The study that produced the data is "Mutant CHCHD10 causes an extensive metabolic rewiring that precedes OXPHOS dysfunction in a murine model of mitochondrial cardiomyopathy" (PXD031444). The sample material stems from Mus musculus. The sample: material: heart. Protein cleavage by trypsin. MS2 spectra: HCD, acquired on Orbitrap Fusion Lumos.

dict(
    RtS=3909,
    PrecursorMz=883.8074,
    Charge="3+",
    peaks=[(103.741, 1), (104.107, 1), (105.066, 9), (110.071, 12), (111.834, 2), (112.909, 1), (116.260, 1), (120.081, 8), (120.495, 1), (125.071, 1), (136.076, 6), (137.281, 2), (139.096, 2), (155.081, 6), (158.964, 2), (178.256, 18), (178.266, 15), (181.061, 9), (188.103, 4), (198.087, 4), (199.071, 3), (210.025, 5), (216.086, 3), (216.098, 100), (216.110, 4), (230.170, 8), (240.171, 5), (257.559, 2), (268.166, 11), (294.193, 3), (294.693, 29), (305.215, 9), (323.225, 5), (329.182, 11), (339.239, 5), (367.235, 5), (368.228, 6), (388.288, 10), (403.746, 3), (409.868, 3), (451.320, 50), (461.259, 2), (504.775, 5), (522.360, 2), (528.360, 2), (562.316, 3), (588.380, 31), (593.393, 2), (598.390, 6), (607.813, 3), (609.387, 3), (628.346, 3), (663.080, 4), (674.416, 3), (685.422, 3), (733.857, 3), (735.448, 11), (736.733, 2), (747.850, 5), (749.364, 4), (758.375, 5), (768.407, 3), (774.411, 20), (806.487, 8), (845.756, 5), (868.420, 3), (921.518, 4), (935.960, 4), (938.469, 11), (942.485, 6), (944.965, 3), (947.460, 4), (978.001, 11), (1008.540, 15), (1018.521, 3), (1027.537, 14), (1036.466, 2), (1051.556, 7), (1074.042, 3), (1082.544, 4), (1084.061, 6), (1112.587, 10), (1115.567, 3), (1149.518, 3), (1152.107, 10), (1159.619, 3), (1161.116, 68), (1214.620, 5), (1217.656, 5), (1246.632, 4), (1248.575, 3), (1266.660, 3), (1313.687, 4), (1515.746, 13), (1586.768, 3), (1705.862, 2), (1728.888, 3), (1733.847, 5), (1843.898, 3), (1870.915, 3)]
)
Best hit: SQLPGIVAGGRDDLYVSDAFHK(+304.21)
Confidence in the match: high, 99%
Runners-up: none
Modified residues: a TMTpro tag on K22
Precursor error: +4.6 ppm
Explained intensity: 63%
Cleavages seen: 12 of 21
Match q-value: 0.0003
Source protein: Antithrombin-III (Serpinc1, P32261)
Location: 382-403
Taxon: Mus musculus
Measured neutral mass: 2648.400 Da
Stretches of unproven order: S1-Q2, G5-I6, G9-V16
Peak identities: 110.071 Imm-H, 120.081 Imm-F, 136.076 Imm-Y, 155.081 internal PG, 188.103 a2, 198.087 b2-H2O, 199.071 b2-NH3, 216.098 b2, 268.166 internal LPG, 294.693 y2^2+, 305.215 whole tag, 329.182 b3, 367.235 internal PGIV, 368.228 y3^2+, 403.746 y4^2+, 451.320 y1, 461.259 y5^2+, 504.775 y6^2+, 588.380 y2, 735.448 y3, 774.411 y19^3+, 806.487 y4, 921.518 y5, 942.485 y14^2+, 978.001 y15^2+, 1008.540 y6, 1018.521 y16-H2O^2+, 1027.537 y16^2+, 1112.587 y18^2+, 1152.107 y19-H2O^2+, 1161.116 y19^2+, 1217.656 y20^2+, 1728.888 b17